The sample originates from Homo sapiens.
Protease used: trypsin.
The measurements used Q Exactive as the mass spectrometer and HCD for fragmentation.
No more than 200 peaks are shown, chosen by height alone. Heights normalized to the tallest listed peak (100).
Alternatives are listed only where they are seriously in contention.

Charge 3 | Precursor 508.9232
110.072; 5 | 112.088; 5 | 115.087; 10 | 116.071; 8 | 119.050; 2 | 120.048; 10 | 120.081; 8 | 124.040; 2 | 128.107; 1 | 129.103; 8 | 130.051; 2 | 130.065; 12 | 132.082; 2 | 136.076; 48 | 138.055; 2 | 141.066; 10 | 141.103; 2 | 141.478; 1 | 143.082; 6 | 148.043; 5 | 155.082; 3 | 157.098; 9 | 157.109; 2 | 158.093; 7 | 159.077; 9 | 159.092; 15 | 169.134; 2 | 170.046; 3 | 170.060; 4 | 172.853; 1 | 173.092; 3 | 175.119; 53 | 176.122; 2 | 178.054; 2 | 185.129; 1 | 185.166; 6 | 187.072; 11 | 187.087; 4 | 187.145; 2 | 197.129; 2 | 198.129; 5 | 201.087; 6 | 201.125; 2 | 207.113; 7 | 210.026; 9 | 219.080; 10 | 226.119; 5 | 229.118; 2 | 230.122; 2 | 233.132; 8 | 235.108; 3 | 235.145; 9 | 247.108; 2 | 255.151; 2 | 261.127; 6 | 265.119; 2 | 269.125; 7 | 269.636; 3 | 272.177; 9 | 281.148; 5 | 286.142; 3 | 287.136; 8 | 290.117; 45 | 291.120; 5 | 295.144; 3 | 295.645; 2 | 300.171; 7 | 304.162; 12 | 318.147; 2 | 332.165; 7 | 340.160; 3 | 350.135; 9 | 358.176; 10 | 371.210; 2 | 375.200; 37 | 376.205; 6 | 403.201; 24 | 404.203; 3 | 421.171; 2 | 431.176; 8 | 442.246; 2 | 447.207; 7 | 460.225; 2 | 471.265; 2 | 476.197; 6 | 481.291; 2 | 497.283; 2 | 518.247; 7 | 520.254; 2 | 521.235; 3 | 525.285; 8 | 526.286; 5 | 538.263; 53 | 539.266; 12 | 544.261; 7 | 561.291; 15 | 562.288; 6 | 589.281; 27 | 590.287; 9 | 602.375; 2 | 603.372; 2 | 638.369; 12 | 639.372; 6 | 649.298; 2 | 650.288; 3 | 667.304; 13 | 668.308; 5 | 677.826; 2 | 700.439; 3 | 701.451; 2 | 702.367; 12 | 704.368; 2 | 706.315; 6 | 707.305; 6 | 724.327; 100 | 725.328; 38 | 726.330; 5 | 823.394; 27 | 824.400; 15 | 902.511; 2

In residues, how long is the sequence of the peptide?
The peptide has 13 residues.

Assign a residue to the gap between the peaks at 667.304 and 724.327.
A gap of 57.023 fits glycine (G), residue mass 57.021.

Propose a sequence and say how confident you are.
AAM[Oxidation]IWIVGEYAER
Estimated confidence: high

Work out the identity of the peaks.
y6 (724.33); y1 (175.12); y4 (538.26); Imm-Y (136.08); b3 (290.12); y6 M+1 (725.33); y3 (375.20); y7 (823.39); b5 (589.28); b4 (403.20); Imm-W (159.09); y7 M+1 (824.40); y5 (667.30); y2 (304.16); y4 M+1 (539.27); b6-CH4SO (638.37); b6 (702.37); internal-GE (187.07); y3-NH3 (358.18); a2 (115.09); internal-AM[Oxidation] (219.08); internal-GE-CO (159.08); internal-IW-CO (272.18); internal-VG (157.10); internal-GEY (350.14); b5 M+1 (590.29); y2-NH3 (287.14); b5-CH4SO (525.29); internal-M[Oxidation]I-CO (233.13); internal-VG-CO (129.10); y1-NH3 (158.09); internal-M[Oxidation]IW (447.21); internal-IW (300.17); internal-YA-CO (207.11); internal-AM[Oxidation]IW (518.25); internal-AM[Oxidation]I (332.17); y6-H2O (706.32); b6-CH4SO M+1 (639.37); internal-M[Oxidation]I (261.13); y3 M+1 (376.21); internal-AE (201.09); b2 (143.08); y6-NH3 (707.31); y6 M+2 (726.33); b3-CH4SO (226.12); Imm-R-NH3 (112.09); b5-CH4SO M+1 (526.29); b3 M+1 (291.12); y5 M+1 (668.31); y4-NH3 (521.24); internal-YA (235.11); internal-AE-CO (173.09); y4++ (269.64); b4 M+1 (404.20); internal-VGE (286.14); y5-H2O (649.30); y1 M+1 (176.12); internal-GEYA (421.17); y4-H2O (520.25); y8-NH3++ (460.23); y1-H2O (157.11)

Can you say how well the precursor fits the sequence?
With a calculated m/z of 508.9220, the error comes to +2.3 ppm.

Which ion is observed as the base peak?
That peak, m/z 724.327, is y6: the last 6 residues (GEYAER), charge 1+.

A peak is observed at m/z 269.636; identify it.
m/z 269.636: y4++, the last 4 residues (YAER), charge 2+.